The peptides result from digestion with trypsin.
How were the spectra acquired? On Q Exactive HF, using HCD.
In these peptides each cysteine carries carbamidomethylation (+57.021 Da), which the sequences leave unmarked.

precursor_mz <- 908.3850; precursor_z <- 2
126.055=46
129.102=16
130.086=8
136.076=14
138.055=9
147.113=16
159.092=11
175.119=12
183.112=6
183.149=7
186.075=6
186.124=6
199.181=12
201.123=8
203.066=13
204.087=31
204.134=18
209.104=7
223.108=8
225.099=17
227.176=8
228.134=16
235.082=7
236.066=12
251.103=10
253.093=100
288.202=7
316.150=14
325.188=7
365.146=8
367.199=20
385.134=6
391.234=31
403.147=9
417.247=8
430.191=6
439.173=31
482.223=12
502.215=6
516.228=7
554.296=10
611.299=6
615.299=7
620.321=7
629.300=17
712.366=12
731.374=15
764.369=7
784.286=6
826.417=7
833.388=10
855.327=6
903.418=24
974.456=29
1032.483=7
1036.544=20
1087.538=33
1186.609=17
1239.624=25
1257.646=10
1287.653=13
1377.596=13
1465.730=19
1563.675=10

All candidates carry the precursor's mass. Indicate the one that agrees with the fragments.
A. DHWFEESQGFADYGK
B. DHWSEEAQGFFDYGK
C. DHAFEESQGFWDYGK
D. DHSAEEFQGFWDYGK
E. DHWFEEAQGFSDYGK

Answer: B, DHWSEEAQGFFDYGK. How many b and y ions does each candidate match? 8 for A, 13 for B, 6 for C, 6 for D and 8 for E.

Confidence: 99%
Peak labels: y1-H2O 129.102; y1-NH3 130.086; imm(Y) 136.076; y1 147.113; imm(W) 159.092; y2-H2O 186.124; y2 204.134; a2 225.099; b2-H2O 235.082; b2 253.093; y3 367.199; b3 439.173; y4 482.223; y5 629.300; b6 784.286; y7 833.388; b7 855.327; y9 1032.483; y12 1377.596; y13 1563.675